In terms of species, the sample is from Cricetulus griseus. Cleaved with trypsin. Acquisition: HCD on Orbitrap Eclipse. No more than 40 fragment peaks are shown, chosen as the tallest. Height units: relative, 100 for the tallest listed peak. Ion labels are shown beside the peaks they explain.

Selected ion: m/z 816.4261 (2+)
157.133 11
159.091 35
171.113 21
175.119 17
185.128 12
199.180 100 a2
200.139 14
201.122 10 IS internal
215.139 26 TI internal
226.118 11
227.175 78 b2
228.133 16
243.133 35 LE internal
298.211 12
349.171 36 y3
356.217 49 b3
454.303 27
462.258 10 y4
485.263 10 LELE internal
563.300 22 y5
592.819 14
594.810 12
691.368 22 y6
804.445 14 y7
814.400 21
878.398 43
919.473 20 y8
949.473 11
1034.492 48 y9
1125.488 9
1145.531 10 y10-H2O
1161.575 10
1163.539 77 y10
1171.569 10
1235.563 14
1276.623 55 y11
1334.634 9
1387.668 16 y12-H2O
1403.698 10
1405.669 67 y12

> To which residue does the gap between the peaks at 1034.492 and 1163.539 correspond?
Gap of 129.047 observed, consistent with residue mass 129.043 for glutamate (E).

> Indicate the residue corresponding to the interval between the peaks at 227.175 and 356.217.
A difference of 129.042 is observed; it matches glutamate (E), residue mass 129.043.

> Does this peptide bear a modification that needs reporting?
None.

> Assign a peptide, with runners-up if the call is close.
  ILELEDDIQTISDK, 0.90

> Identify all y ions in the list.
y3, y4, y5, y6, y7, y8, y9, y10, y11 and y12.

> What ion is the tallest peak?
The m/z 199.180 peak is a2, meaning the first 2 residues (IL), charge 1+, minus CO.

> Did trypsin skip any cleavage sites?
The peptide contains none.